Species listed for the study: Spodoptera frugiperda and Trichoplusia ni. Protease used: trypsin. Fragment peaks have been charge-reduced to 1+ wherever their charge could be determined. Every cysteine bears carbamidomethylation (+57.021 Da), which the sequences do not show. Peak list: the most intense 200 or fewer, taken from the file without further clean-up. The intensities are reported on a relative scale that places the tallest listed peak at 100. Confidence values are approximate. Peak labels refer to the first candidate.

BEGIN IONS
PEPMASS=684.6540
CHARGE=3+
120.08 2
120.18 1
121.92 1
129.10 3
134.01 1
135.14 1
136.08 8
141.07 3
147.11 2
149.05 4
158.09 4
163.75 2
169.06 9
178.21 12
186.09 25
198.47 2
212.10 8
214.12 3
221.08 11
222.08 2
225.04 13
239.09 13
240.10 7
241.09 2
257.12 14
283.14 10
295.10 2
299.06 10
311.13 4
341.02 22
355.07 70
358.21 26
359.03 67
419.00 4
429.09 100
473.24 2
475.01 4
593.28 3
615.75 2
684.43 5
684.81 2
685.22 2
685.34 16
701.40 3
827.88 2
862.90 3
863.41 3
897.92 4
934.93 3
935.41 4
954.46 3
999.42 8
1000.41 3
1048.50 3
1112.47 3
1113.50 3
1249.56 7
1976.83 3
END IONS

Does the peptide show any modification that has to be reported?
Affirmative: oxidation on M13.

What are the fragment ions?
147.11 = y1 +K, 358.21 = y3 +PN, 473.24 = y4 +D, 999.42 = y8, 1112.47 = y9 +L, 1249.56 = y10 +H, 862.90 = y14 2+, 186.09 = b2 +AN, 257.12 = b3 +A, 129.10 = y1-H2O, 935.41 = y8-CH4SO, 1048.50 = y9-CH4SO, 169.06 = b2-NH3, 311.13 = b4-NH3, 158.09 = a2, 214.12 = int AAA, 136.08 = immonium Y

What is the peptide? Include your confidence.
  ANAAAYLQHLTYM[Oxidation]DDPNK [99%]

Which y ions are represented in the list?
y1, y3, y4, y8, y9, y10 and y14.

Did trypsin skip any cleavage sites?
None present.